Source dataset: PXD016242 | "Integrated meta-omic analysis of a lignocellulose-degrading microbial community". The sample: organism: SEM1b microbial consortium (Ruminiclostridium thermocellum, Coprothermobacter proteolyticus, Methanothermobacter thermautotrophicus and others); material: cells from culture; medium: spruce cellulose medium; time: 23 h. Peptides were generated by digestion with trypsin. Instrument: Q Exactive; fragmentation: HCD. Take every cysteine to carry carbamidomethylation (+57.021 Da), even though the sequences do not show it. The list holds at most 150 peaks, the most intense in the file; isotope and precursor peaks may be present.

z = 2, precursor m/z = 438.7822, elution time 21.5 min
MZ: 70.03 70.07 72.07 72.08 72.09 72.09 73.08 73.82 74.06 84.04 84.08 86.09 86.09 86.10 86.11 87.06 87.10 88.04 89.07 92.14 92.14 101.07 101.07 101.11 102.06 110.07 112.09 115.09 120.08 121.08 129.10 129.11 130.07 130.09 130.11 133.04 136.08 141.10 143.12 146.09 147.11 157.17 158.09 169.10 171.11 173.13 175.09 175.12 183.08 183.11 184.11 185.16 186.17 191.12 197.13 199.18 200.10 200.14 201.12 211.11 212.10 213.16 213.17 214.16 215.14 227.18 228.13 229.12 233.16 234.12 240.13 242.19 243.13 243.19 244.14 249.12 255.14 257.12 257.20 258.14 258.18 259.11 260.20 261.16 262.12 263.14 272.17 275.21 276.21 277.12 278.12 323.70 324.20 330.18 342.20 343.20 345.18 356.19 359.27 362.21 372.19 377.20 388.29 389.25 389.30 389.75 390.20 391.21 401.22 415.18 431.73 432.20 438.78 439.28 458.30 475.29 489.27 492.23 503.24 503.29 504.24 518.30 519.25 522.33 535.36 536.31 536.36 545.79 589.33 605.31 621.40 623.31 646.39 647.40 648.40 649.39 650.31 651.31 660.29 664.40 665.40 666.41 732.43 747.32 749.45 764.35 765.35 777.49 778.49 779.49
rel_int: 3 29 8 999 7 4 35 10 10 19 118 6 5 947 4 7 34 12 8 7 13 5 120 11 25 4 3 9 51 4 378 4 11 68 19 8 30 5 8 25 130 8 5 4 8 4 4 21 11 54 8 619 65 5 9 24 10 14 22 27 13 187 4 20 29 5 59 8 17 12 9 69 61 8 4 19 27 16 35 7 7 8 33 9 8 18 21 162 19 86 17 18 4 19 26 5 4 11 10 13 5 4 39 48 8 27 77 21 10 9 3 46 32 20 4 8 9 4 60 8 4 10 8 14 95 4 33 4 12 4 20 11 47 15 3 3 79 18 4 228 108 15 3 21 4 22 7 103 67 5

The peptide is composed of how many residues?
Number of residues: 7.

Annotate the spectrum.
[(72.08, "immonium V"), (73.08, "immonium V 13C"), (84.04, "immonium E-H2O"), (84.08, "immonium K-NH3"), (86.10, "immonium L/I"), (87.10, "immonium L/I 13C"), (101.11, "immonium K"), (102.06, "immonium E"), (120.08, "immonium F"), (121.08, "immonium F 13C"), (129.10, "y1-H2O"), (130.09, "y1-NH3"), (147.11, "y1"), (185.16, "a2"), (186.17, "a2 13C"), (213.16, "b2"), (214.16, "b2 13C"), (215.14, "internal LE-CO"), (233.16, "internal FI-CO"), (242.19, "internal IK"), (243.13, "internal LE"), (243.19, "internal IK 13C"), (244.14, "internal LE 13C"), (249.12, "internal EF-CO"), (257.20, "y2-H2O"), (258.18, "y2-NH3"), (259.11, "internal EF-H2O"), (261.16, "internal FI"), (275.21, "y2"), (276.21, "y2 13C"), (277.12, "internal EF"), (278.12, "internal EF 13C"), (323.70, "y5-H2O^2+"), (324.20, "y5-H2O^2+ 13C"), (342.20, "b3"), (343.20, "b3 13C"), (372.19, "internal LEF-H2O"), (388.29, "y3"), (389.25, "y6^2+"), (389.30, "y3 13C"), (389.75, "y6^2+ 13C"), (390.20, "internal LEF"), (391.21, "internal LEF 13C"), (438.78, "p^2+"), (439.28, "p^2+ 13C"), (489.27, "b4"), (503.29, "internal LEFI"), (518.30, "internal EFIK"), (535.36, "y4"), (536.36, "y4 13C"), (646.39, "y5-H2O"), (647.40, "y5-H2O 13C"), (648.40, "y5-H2O 13C2"), (664.40, "y5"), (665.40, "y5 13C"), (666.41, "y5 13C2"), (777.49, "y6"), (778.49, "y6 13C"), (779.49, "y6 13C2")]

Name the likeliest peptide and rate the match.
VLEFIKK
How sure: 99%

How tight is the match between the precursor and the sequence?
Taking 438.7813 as the calculated m/z, the error equals +2.1 ppm.